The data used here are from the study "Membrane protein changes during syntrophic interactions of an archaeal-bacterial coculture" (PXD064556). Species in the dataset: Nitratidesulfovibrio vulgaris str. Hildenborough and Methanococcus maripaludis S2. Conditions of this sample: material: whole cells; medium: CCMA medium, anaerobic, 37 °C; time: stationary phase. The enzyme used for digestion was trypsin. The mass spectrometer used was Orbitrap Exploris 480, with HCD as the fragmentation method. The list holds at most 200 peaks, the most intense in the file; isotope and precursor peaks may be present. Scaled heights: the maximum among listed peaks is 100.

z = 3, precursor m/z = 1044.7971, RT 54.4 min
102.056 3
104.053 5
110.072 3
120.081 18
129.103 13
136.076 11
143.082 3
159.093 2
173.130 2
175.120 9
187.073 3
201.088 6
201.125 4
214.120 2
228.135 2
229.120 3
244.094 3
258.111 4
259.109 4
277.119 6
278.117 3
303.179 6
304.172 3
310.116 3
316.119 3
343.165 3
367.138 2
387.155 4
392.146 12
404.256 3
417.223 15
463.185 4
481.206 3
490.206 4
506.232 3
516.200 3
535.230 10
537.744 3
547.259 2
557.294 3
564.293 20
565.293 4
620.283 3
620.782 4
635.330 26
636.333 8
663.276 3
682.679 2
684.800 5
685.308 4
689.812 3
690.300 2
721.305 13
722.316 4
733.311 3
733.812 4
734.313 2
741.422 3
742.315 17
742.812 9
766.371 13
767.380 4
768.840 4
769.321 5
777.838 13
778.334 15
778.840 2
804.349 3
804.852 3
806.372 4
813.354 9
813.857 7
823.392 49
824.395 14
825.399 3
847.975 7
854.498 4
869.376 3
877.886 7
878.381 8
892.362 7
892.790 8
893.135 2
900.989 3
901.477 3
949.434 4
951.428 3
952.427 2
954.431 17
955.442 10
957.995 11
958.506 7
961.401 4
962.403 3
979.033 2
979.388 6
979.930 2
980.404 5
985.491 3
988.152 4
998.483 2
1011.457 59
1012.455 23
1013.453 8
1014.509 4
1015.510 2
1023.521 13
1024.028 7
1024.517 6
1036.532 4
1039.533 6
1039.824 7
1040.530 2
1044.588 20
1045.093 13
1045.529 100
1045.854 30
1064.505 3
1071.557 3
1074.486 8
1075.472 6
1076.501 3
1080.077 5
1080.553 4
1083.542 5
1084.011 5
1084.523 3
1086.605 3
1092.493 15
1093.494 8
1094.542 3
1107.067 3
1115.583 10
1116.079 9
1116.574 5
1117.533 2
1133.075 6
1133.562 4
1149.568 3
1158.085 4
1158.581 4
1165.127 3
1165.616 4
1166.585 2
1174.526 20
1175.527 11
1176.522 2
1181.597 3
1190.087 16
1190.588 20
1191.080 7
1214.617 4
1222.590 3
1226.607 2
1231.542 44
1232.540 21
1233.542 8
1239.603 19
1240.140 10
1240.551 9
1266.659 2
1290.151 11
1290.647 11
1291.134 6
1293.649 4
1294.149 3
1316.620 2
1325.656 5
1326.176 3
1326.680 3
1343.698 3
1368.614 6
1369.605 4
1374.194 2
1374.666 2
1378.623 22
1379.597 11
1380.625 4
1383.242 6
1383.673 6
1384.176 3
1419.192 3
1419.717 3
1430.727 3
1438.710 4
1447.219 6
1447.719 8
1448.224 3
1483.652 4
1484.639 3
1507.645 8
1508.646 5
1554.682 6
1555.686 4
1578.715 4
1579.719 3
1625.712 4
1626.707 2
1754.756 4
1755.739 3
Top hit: DGHGPAWGNSLFEDAAEFGYGMGMAFNQR
Confidence: fairly high
PTMs: none
Elemental formula: C138H190N38O43S2
Mass error: +12.9 ppm
Share of listed intensity explained: 55%
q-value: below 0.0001
Measured neutral mass: 3131.369 Da
Residues whose order the peaks leave open: D1-H3, P5-A6
Matched peaks:
| m/z | ion |
|---|---|
| 175.120 | y1 |
| 303.179 | y2 |
| 417.223 | y3 |
| 564.293 | y4 |
| 635.330 | y5 |
| 766.371 | y6 |
| 823.392 | y7 |
| 954.431 | y8 |
| 1011.457 | y9 |
| 506.232 | y9^2 |
| 1174.526 | y10 |
| 1231.542 | y11 |
| 1378.623 | y12 |
| 689.812 | y12^2 |
| 1507.645 | y13 |
| 1578.715 | y14 |
| 310.116 | b3 |
| 367.138 | b4 |
| 535.230 | b6 |
| 721.305 | b7 |
| 778.334 | b8 |
| 892.362 | b9 |
| 490.206 | b10^2 |
| 1092.493 | b11 |
| 620.283 | b12^2 |
| 1368.614 | b13 |
| 684.800 | b13^2 |
| 1483.652 | b14 |
| 742.315 | b14^2 |
| 1554.682 | b15 |
| 777.838 | b15^2 |
| 1625.712 | b16 |
| 813.354 | b16^2 |
| 1754.756 | b17 |
| 877.886 | b17^2 |
| 951.428 | b18^2 |
| 979.930 | b19^2 |
| 547.259 | y4-NH3 |
| 806.372 | y7-NH3 |
| 259.109 | b6-H2O^2 |
| 961.401 | b10-H2O |
| 481.206 | b10-H2O^2 |
| 1074.486 | b11-H2O |
| 1075.472 | b11-NH3 |
| 537.744 | b11-H2O^2 |
| 733.311 | b14-H2O^2 |
| 733.812 | b14-NH3^2 |
| 768.840 | b15-H2O^2 |
| 769.321 | b15-NH3^2 |
| 804.349 | b16-H2O^2 |
| 804.852 | b16-NH3^2 |
| 869.376 | b17-NH3^2 |
| 143.082 | internal AA |
| 173.130 | internal SL-CO |
| 187.073 | internal DA |
| 201.088 | internal AE |
| 201.125 | internal SL |
| 258.111 | internal DAA |
| 277.119 | internal FE |
| 278.117 | internal GYG |
| 316.119 | internal EDA |
| 387.155 | internal EDAA |
| 392.146 | internal FED |
| 463.185 | internal FEDA |
| 102.056 | imm. E |
| 104.053 | imm. M |
| 110.072 | imm. H |
| 120.081 | imm. F |
| 136.076 | imm. Y |
| 159.093 | imm. W |
| 565.293 | y4 isotope |
| 620.782 | b12^2 isotope |
| 636.333 | y5 isotope |
| 685.308 | b13^2 isotope |
| 734.313 | b14-NH3^2 isotope |
| 742.812 | b14^2 isotope |
| 767.380 | y6 isotope |
| 813.857 | b16^2 isotope |
| 824.395 | y7 isotope |
| 825.399 | y7 2nd isotope |
| 878.381 | b17^2 isotope |
| 955.442 | y8 isotope |
| 962.403 | b10-H2O isotope |
| 1012.455 | y9 isotope |
| 1013.453 | y9 2nd isotope |
| 1093.494 | b11 isotope |
| 1175.527 | y10 isotope |
| 1176.522 | y10 2nd isotope |
| 1232.540 | y11 isotope |
| 1233.542 | y11 2nd isotope |
| 1508.646 | y13 isotope |
| 1555.686 | b15 isotope |
| 1579.719 | y14 isotope |
| 1626.707 | b16 isotope |